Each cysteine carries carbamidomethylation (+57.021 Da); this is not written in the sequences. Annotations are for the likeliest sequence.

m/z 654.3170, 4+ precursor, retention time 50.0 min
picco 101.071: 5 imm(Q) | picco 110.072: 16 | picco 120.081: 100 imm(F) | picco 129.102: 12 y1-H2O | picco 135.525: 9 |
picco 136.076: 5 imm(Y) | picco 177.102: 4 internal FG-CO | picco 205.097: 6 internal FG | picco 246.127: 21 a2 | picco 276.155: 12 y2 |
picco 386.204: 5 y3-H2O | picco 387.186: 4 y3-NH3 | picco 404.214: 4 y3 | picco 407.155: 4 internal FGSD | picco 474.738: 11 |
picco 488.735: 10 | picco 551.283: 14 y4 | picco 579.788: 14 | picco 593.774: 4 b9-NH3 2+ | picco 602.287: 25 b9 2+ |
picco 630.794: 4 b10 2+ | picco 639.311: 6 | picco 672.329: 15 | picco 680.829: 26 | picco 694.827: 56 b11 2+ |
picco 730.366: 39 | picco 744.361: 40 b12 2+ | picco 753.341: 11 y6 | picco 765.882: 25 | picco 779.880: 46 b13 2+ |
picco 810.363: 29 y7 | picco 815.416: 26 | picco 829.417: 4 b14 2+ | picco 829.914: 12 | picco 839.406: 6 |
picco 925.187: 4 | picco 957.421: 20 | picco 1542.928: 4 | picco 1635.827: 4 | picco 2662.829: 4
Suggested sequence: CLPRQNRYDGQVAVFGSDFQEK, almost certain
Modifications: only the fixed ones | Chemical formula: C113H172N34O36S | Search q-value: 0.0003 | Taxon: Mus musculus | Order not fixed by the main ion series: C1-D9, S17-D18, E21-K22

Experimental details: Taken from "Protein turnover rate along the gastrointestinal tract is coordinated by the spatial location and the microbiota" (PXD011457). The sample derives from Mus musculus. Sample details: fraction: SAX fraction pH 3. Proteins were cut into peptides with trypsin. Fragmentation | HCD.